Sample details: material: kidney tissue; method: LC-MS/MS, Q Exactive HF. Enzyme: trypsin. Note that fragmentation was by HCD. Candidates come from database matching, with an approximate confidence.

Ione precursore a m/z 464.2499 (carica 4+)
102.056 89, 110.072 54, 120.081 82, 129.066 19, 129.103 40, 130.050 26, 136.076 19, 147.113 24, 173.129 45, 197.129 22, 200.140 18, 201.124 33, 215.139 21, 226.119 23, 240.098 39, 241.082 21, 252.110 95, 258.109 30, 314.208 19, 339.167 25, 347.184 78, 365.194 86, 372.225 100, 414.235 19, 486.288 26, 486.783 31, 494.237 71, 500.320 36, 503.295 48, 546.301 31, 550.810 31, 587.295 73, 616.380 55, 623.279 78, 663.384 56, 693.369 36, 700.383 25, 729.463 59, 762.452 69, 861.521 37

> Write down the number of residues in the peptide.
Residues: 15.

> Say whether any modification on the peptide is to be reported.
Nope.

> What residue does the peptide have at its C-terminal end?
K = lysine.

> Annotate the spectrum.
y1 +K at 147.113, y3 +PQ at 372.225, y4 +K at 500.320, y5 +Y at 663.384, y6 +V at 762.452, y7 +V at 861.521, b2 +HN at 252.110, b3 +L at 365.194, b4 +E at 494.237, b5 +E at 623.279, y1-H2O at 129.103, y8-NH3++ at 486.783, y9-H2O++ at 550.810, b3-H2O at 347.184, b10-H2O++ at 587.295, internal PQ at 226.119, internal EQ-H2O at 240.098, internal EQ at 258.109, E immonium at 102.056, H immonium at 110.072, Y immonium at 136.076

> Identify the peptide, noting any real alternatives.
HNLEELEQVVYKPQK
Est. probability: 99%

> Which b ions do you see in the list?
b2, b3, b4 and b5.

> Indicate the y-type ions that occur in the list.
y1, y3, y4, y5, y6 and y7.